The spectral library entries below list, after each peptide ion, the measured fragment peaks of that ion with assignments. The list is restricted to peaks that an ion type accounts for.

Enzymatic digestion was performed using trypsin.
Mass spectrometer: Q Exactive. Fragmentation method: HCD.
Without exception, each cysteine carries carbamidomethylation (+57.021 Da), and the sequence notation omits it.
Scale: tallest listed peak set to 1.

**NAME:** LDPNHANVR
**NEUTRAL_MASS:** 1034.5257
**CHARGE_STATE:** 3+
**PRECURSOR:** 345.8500
110.071 (0.98) <imm H>; 175.118 (1.00) <y1>; 201.122 (0.80) <a2>; 212.102 (0.26) <internal-PN>; 229.116 (0.29) <b2>; 252.109 (0.16) <internal-NH>; 298.666 (0.58) <y5^2>; 355.686 (0.28) <y6^2>
388.228 (0.42) <y3>; 395.698 (0.38) <y7-NH3^2>; 404.214 (0.35) <y7^2>; 459.265 (0.91) <y4>; 596.323 (0.67) <y5>; 710.362 (0.31) <y6>
//
Confidence: 0.99

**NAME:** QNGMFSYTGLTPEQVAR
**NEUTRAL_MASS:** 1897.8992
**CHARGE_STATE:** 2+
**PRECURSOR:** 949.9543
101.071 (0.13) <a1>; 120.081 (0.45) <imm F>; 136.076 (0.36) <imm Y>; 175.119 (0.49) <y1>; 225.097 (0.27) <b2-H2O>; 226.082 (0.37) <b2-NH3>; 243.109 (0.49) <b2>; 246.154 (0.24) <y2>
282.119 (0.21) <b3-H2O>; 283.103 (0.66) <b3-NH3>; 300.129 (0.60) <b3>; 303.112 (0.25) <internal-NGM>; 355.162 (0.19) <internal-PEQ>; 413.160 (0.18) <b4-H2O>; 414.144 (0.50) <b4-NH3>; 431.169 (0.15) <b4>
473.281 (0.30) <y4>; 699.377 (1.00) <y6>; 800.424 (0.69) <y7>; 913.497 (0.12) <y8>; 940.954 (0.22) <precursor-H2O^2>; 970.532 (0.55) <y9>; 1071.578 (0.66) <y10>; 1234.644 (0.24) <y11>
1321.682 (0.33) <y12>
//
Confidence: 0.99

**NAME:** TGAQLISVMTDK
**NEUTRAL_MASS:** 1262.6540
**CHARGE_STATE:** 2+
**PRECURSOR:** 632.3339
101.071 (0.49) <imm Q>; 104.053 (0.14) <imm M>; 129.066 (0.16) <internal-GA>; 129.102 (0.49) <y1-H2O>; 130.086 (0.21) <y1-NH3>; 131.081 (0.21) <a2>; 147.113 (0.30) <y1>; 159.076 (1.00) <b2>
200.103 (0.46) <internal-AQ>; 230.113 (0.40) <b3>; 257.125 (0.20) <internal-GAQ>; 262.139 (0.19) <y2>; 358.170 (0.25) <b4>; 363.187 (0.40) <y3>; 471.256 (0.17) <b5>; 494.224 (0.39) <y4>
680.327 (0.60) <y6>; 793.410 (0.58) <y7>; 906.489 (0.34) <y8>
//
Confidence: 0.99